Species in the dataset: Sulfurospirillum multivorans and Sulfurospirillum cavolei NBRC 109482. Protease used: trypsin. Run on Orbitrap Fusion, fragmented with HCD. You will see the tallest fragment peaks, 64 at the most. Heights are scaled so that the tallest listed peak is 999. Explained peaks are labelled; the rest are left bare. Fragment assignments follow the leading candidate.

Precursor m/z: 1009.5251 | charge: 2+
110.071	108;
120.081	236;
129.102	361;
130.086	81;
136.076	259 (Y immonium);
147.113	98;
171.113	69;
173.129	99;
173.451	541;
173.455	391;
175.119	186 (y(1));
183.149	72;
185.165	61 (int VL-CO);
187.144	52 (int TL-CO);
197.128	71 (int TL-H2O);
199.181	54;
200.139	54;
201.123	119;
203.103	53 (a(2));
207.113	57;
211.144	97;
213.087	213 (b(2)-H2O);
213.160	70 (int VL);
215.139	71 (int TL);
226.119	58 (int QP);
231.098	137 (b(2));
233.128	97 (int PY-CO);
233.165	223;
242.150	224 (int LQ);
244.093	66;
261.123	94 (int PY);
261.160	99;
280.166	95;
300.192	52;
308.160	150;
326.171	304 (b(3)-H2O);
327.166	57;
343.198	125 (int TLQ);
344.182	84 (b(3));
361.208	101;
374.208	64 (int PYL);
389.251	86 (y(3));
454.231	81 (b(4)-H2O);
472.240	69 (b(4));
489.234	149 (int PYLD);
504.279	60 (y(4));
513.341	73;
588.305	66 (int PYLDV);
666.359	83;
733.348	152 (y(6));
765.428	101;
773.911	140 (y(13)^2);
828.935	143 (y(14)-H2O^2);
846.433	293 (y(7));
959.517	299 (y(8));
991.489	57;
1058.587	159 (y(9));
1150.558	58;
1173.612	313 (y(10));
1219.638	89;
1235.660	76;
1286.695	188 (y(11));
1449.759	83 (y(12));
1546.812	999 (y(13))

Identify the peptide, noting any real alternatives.
ETLQPYLDVLLNDDTIR (99%)